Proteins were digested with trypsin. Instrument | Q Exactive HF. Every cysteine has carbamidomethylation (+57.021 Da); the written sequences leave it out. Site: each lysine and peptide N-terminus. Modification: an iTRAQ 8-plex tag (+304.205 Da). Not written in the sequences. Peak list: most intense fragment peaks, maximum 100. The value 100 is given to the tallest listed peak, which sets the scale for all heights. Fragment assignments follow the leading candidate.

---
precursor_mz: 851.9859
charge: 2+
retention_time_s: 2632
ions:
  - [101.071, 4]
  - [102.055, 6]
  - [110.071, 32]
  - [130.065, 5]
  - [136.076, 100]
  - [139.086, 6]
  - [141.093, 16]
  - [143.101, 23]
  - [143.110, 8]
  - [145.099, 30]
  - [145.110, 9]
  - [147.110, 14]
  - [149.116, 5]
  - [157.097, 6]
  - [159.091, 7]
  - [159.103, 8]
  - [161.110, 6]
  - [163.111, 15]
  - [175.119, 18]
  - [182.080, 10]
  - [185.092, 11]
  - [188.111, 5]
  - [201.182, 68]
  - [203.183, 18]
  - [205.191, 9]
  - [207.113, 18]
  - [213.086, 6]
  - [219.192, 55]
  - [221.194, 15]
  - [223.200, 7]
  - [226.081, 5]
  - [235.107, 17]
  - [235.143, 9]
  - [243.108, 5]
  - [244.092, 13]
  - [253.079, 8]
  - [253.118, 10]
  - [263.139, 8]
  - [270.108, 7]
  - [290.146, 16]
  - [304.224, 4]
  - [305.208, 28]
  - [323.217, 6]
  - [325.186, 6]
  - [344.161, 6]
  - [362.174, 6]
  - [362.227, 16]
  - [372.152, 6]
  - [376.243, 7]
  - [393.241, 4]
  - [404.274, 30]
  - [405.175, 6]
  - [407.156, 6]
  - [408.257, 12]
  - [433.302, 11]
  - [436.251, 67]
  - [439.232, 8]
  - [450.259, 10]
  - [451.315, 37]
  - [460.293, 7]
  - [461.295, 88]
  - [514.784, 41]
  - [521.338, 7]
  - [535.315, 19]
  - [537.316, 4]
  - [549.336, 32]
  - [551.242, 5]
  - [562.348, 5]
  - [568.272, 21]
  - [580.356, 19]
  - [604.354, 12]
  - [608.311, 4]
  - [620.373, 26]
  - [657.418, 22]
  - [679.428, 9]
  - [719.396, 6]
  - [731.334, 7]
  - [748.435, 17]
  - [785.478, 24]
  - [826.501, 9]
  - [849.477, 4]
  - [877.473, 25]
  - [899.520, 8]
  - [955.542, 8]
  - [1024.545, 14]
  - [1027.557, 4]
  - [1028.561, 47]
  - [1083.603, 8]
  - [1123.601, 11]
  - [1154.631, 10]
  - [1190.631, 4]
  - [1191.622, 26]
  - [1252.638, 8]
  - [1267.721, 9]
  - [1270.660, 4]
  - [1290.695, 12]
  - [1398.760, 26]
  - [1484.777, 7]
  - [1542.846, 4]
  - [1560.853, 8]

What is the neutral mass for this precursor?
1701.957 Da; that is (m/z − 1.00728) times 2.

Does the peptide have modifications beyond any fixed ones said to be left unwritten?
No modification to report.

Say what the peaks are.
y1 +K at 451.32, y2 +E at 580.36, y3 +V at 679.43, y4 +F at 826.50, y5 +E at 955.54, y6 +Q at 1083.60, y7 +A at 1154.63, y8 +L at 1267.72, b1 +M at 436.25, b2 +L at 549.34, b3 +A at 620.37, b4 +Q at 748.44, b5 +E at 877.47, b6 +F at 1024.55, b7 +V at 1123.60, b8 +E at 1252.64, y2-H2O at 562.35, a1 at 408.26, a2 at 521.34, a5 at 849.48, internal QEF at 405.18, imm Q at 101.07, imm E at 102.06

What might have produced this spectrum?
1. MLAQEFVEK, secure

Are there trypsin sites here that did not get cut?
Missed cleavages: none.

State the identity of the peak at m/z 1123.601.
The peak at m/z 1123.601 is assigned to b7, which represents the first 7 residues (MLAQEFV), charge 1+.

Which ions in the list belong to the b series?
b1, b2, b3, b4, b5, b6, b7 and b8.

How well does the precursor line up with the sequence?
That is an error of -0.7 ppm, since the calculated m/z is 851.9865.